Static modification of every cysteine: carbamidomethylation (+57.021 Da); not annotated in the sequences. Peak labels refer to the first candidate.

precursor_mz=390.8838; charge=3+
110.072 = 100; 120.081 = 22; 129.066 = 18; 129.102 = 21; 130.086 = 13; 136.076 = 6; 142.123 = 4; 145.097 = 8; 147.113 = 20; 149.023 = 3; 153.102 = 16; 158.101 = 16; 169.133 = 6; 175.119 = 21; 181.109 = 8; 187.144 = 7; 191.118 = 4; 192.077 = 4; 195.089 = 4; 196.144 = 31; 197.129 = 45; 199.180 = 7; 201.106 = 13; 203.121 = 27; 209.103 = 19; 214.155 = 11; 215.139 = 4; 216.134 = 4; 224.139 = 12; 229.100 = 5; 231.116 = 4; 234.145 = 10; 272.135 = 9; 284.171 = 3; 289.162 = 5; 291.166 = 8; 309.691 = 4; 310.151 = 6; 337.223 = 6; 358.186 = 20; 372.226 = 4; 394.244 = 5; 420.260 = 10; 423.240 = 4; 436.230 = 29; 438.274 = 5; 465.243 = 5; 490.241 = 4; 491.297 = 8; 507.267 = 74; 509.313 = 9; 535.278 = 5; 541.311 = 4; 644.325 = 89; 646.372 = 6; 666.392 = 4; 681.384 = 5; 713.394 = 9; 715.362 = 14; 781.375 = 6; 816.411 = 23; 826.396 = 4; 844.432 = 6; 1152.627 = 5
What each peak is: y1 +R at 175.119; y2 +N at 289.162; y3 +F at 436.230; y4 +A at 507.267; y5 +H at 644.325; y6 +A at 715.362; y6++ at 358.186; y7 +T at 816.411; y2-NH3 at 272.135; y4-NH3 at 490.241; b2-H2O at 224.139; b3-H2O at 337.223; b4-H2O at 438.274; b5-H2O at 509.313; b6-H2O at 646.372; a2 at 214.155; int(AH-CO) at 181.109; int(LT-CO) at 187.144; int(LT-H2O) at 197.129; int(AH) at 209.103; int(LT) at 215.139; int(TAH) at 310.151; immonium H at 110.072; immonium F at 120.081
Match: QILTAHAFNR
Confidence: near certain, 99%
Chemical formula: C52H83N17O14
Monoisotopic mass: 1169.6305 Da
Precursor mass error: -0.8 ppm
Species: Spodoptera frugiperda
Order not fixed by the main ion series: Q1-L3

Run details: Organisms in this study: Spodoptera frugiperda and Trichoplusia ni. Sample conditions: strain: Sf21; material: cells; extract: tryptic peptides, high pH reversed-phase prefractionated; method: MaxQuant Andromeda peak list, HCD FTMS. The digest was prepared with trypsin. These are deconvoluted peaks, so an ion of higher charge, the precursor included, can appear at its 1+ m/z.